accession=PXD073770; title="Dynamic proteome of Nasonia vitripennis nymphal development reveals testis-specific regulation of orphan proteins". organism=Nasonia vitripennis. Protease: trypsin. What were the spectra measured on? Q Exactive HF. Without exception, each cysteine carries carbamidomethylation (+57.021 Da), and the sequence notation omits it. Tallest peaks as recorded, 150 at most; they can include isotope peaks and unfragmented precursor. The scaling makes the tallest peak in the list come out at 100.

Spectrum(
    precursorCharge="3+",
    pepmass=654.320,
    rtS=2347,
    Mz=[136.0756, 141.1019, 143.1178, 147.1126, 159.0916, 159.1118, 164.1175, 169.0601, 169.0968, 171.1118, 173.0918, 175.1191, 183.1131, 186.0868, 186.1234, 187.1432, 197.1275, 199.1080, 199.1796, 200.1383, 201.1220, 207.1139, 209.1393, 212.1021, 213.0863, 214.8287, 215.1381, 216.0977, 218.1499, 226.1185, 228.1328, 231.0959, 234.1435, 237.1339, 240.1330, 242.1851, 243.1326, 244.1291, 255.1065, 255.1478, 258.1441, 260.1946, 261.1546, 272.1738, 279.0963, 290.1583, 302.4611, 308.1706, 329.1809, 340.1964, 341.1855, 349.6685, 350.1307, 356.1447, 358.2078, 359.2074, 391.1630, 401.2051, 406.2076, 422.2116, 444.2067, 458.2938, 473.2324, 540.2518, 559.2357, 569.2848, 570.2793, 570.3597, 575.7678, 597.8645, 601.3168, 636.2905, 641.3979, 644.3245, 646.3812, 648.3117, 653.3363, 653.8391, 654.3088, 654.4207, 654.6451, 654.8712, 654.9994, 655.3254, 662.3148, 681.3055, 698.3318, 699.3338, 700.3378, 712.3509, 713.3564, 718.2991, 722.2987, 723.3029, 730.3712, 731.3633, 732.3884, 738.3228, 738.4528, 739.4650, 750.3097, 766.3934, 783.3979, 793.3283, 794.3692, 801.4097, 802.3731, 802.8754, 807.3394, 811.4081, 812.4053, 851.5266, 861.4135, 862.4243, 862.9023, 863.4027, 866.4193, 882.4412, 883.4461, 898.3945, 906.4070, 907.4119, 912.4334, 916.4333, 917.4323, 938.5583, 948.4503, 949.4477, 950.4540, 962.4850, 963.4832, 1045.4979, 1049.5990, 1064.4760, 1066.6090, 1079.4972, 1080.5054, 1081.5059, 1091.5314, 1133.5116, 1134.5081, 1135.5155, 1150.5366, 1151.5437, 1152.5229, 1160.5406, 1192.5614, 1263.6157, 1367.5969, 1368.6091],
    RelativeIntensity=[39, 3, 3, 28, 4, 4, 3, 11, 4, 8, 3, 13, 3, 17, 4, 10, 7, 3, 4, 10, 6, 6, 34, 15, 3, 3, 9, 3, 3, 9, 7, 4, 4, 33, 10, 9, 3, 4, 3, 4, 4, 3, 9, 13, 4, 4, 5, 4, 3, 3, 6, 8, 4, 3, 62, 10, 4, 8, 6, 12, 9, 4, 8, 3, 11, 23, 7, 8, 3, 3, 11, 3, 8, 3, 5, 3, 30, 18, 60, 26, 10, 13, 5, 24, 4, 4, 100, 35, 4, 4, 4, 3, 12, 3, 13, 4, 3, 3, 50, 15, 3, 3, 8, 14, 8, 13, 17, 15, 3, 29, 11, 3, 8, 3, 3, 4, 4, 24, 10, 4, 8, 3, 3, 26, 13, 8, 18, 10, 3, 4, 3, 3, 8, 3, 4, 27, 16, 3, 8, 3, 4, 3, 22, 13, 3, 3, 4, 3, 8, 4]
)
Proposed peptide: HVANFEIAYDAEKDPNK
Chance of being right: 0.99
Modifications: none
Formula: C87H129N23O29
Share of listed intensity explained: 56%
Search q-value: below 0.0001
Measured neutral mass: 1959.938 Da
Residues the ladder does not order: E12-K13
Interpreted peaks: 698.3318 [b_6], 358.2078 [y_3], 136.0756 [immonium Y], 699.3338 [b_6 iso1], 209.1393 [a_2], 237.1339 [b_2], 811.4081 [b_7], 147.1126 [y_1], 1079.4972 [y_9], 916.4333 [y_8], 882.4412 [b_8], 569.2848 [b_5], 1150.5366 [y_10], 802.3731 [b_14++], 186.0868 [int(AN)], 1080.5054 [y_9 iso1], 802.8754 [b_14++ iso1], 212.1021 [int(PN)], 801.4097 [y_7], 1151.5437 [y_10 iso1], 730.3712 [y_6], 917.4323 [y_8 iso1], 422.2116 [b_4], 812.4053 [b_7 iso1], 883.4461 [b_8 iso1], 240.1330 [int(EK-H2O)], 359.2074 [y_3 iso1], 444.2067 [int(DAEK)], 261.1546 [y_2], 215.1381 [int(EI-CO)], 349.6685 [b_6++], 794.3692 [b_7-NH3], 783.3979 [y_7-H2O], 473.2324 [y_4], 401.2051 [y_7++], 171.1118 [int(VA)], 406.2076 [b_7++], 341.1855 [y_3-NH3], 350.1307 [int(AYD)], 863.4027 [y_15++ iso1], 700.3378 [b_6 iso2], 712.3509 [y_6-H2O], 244.1291 [y_2-NH3], 681.3055 [b_6-NH3], 258.1441 [int(EK)], 308.1706 [b_3], 391.1630 [int(NFE)], 290.1583 [b_3-H2O], 279.0963 [int(YD)], 1134.5081 [y_10-NH3 iso1], 329.1809 [int(AEK)], 575.7678 [y_10++], 1081.5059 [y_9 iso2], 862.9023 [y_15++], 1263.6157 [y_11], 648.3117 [precursor-H2O+++], 540.2518 [y_9++], 1045.4979 [b_9], 243.1326 [int(EI)], 1133.5116 [y_10-NH3], 1135.5155 [y_10-NH3 iso2], 213.0863 [int(DP)], 912.4334 [y_16++], 143.1178 [int(VA-CO)], 340.1964 [y_3-H2O], 1160.5406 [b_10]